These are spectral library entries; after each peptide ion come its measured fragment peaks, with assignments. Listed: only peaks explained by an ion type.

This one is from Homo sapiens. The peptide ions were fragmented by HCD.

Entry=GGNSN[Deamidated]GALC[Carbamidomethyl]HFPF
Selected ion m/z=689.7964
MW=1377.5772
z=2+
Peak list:
110.072; 13 = imm. H,
115.051; 15 = b2,
120.081; 13 = imm. F,
157.134; 8 = int AL-CO,
172.072; 9 = int GN,
174.087; 6 = int NS-CO,
184.072; 6 = int NS-H2O,
185.128; 10 = int AL,
202.082; 13 = int NS,
229.093; 25 = b3,
257.140; 6 = int HF-CO,
263.139; 100 = y2,
285.136; 17 = int HF,
316.125; 16 = b4,
410.207; 12 = y3,
445.165; 24 = int C[Carbamidomethyl]HF,
547.266; 8 = y4,
558.249; 16 = int LC[Carbamidomethyl]HF,
707.297; 12 = y5,
820.381; 9 = y6,
891.418; 6 = y7,
948.440; 12 = y8,
1063.465; 17 = y9,
1088.455; 6 = a11,
1099.417; 7 = b11-NH3,
1116.453; 9 = b11,
1150.495; 9 = y10
Match probability: 99%

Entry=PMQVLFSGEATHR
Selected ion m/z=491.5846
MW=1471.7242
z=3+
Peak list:
110.072; 20 = imm. H,
120.082; 100 = imm. F,
175.120; 33 = y1,
200.140; 15 = int QV-CO,
201.107; 30 = a2,
228.134; 13 = int QV,
229.101; 16 = b2,
260.107; 14 = int MQ,
312.178; 13 = y2,
357.161; 62 = b3,
379.184; 18 = y7^2+,
413.226; 24 = y3,
456.230; 61 = b4,
484.266; 57 = y4,
569.314; 40 = b5,
613.313; 17 = y5,
614.319; 18 = y11-NH3^2+,
670.330; 69 = y6,
757.361; 78 = y7,
904.433; 45 = y8,
1017.516; 21 = y9
Match probability: 99%

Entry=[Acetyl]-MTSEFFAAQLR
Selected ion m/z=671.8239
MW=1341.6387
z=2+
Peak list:
120.081; 10 = imm. F,
174.058; 16 = b1,
175.118; 19 = y1,
199.071; 12 = int SE-H2O,
217.080; 8 = int SE,
257.094; 16 = b2-H2O,
275.105; 48 = b2,
288.202; 33 = y2,
300.119; 11 = int TSE-H2O,
318.125; 9 = int TSE,
344.127; 19 = b3-H2O,
416.261; 40 = y3,
473.167; 47 = b4-H2O,
487.297; 62 = y4,
491.180; 9 = b4,
558.333; 81 = y5,
705.400; 100 = y6,
852.472; 51 = y7
Match probability: 99%